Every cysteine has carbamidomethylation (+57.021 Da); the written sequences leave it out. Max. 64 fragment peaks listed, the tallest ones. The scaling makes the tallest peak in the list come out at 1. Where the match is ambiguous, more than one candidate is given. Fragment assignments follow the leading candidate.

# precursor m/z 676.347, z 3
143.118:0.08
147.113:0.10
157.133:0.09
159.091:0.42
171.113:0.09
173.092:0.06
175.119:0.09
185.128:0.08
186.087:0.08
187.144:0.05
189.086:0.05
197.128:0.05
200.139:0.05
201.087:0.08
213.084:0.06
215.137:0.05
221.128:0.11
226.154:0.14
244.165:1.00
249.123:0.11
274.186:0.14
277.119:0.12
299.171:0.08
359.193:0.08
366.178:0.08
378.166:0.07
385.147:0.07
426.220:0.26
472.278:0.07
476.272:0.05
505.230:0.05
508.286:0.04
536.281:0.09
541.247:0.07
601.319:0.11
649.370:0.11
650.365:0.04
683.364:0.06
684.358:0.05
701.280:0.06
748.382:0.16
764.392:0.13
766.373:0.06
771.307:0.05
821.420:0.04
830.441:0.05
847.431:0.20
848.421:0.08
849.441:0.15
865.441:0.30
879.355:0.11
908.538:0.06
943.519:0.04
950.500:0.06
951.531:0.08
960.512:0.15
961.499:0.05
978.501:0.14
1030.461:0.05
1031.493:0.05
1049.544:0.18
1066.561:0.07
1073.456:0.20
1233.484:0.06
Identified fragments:
y1 +K: 147.113
y2 +P: 244.165
y3 +D: 359.193
y4 +I: 472.278
y5 +E: 601.319
y6 +F: 748.382
y7 +T: 849.441
b2 +VA: 171.113
b5 +VEH: 536.281
b6 +L: 649.370
b7 +D: 764.392
b8 +T: 865.441
y2-H2O: 226.154
y9-H2O: 1031.493
b8-H2O: 847.431
b9-H2O: 960.512
a2: 143.118
a5: 508.286
internal IA-CO: 157.133
internal AE-CO: 173.092
internal IA: 185.128
internal TI-CO: 187.144
internal TI-H2O: 197.128
internal AE: 201.087
internal TI: 215.137
internal TF-CO: 221.128
internal TF: 249.123
internal FE: 277.119
internal VEH: 366.178
internal ETF: 378.166
internal FEID: 505.230
ID: VAVEHLDTIAETFEIDPK - very strong, 99%
Mods: none
Molecular formula: C91H143N21O31
Backbone bonds with an ion: 12 of 17
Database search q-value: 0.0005
Organism: Dreissena polymorpha
Order not shown by the fragments: V1-A2, V3-H5, I9-E11

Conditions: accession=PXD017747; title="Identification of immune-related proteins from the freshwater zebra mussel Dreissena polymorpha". In terms of species, the sample is from Dreissena polymorpha. The study looks for immune proteins of the zebra mussel Dreissena polymorpha by exposing pooled hemolymph ex vivo for 4 h to the protozoan Cryptosporidium parvum or to RNA poly I:C (a virus mimic), against unexposed controls. Hemocytes and plasma were analysed separately by label-free shotgun proteomics, with five replicates per condition and compartment. Peptides were produced with trypsin as the protease. Instrument | Q Exactive HF.